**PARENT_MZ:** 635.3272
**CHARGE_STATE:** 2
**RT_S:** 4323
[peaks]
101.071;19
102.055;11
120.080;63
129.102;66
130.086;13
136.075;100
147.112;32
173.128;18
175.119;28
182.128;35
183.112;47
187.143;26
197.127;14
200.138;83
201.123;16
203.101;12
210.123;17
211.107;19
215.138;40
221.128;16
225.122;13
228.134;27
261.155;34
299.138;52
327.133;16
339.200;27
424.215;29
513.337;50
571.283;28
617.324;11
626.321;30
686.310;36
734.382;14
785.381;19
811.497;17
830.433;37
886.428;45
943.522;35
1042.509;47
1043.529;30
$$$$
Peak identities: {"147.112": "y1", "261.155": "y3", "424.215": "y4", "571.283": "y5", "686.310": "y6", "785.381": "y7", "886.428": "y8", "1042.509": "y10", "228.134": "b2", "129.102": "y1-18", "130.086": "y1-17", "210.123": "b2-18", "211.107": "b2-17", "101.071": "a1", "200.138": "a2", "626.321": "precursor-18^2", "173.128": "int VT-28", "183.112": "int VT-18", "201.123": "int VT", "120.080": "Imm-F", "136.075": "Imm-Y"}
Ranked matches:
- QVGVTVDFYGGK - almost certain
Modifications: none
Molecular formula: C58H88N14O18
Precursor error: -0.2 ppm
Explained intensity: 62%
Bonds covered: 8 of 11
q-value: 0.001
Precursor neutral mass: 1268.640 Da

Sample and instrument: Sample details: organism: bacterioplankton community (unclassified bacteria); material: seawater, 0.2-3 µm filter fraction (free-living bacteria); setting: coastal North Sea, 1 m depth, spring phytoplankton bloom; time: sampling day 7; time of day: 9 pm (late); fraction: gel slice 19. The digestion used trypsin. These are HCD spectra acquired on Q Exactive.